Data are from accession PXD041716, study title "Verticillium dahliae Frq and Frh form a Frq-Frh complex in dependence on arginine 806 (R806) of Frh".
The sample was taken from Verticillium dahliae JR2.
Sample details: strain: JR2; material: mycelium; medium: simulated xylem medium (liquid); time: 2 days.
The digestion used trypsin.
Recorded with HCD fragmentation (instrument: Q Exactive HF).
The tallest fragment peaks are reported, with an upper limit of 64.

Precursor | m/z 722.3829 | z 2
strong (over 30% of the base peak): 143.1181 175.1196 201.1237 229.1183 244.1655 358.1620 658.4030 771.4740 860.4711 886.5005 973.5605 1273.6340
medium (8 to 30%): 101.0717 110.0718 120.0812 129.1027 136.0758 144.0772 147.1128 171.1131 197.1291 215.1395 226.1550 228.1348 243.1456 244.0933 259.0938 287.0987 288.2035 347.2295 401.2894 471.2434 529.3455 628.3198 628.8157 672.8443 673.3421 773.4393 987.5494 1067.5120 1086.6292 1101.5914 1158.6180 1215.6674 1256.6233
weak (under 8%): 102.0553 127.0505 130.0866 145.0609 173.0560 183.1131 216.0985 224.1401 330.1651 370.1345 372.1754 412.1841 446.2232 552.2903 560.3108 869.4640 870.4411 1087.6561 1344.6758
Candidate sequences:
1) VAN[+0.9840]GNTDIEQLLR [0.99]
Modifications: deamidation on N3; Formula: C60H102N18O23; Bond coverage: 11 of 12; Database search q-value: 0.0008; Source protein: Uncharacterized protein (BJF96_g8706, A0A2J8DQX3); Organism: Verticillium dahliae; Neutral mass: 1442.751 Da
Matched peaks:
y1: 175.1196
y2: 288.2035
y3: 401.2894
y4: 529.3455
y6: 771.4740
y7: 886.5005
y8: 987.5494
y9: 1101.5914
y10: 1158.6180
y11: 1273.6340
y12: 1344.6758
y12^2: 672.8443
b2: 171.1131
y11-NH3: 1256.6233
y11-H2O^2: 628.3198
y11-NH3^2: 628.8157
a2: 143.1181
int. AN[+0.9840]G: 244.0933
int. N[+0.9840]GN: 287.0987
int. TDI: 330.1651
int. DIE: 358.1620
Imm-Q: 101.0717
Imm-E: 102.0553
y12^2 13C: 673.3421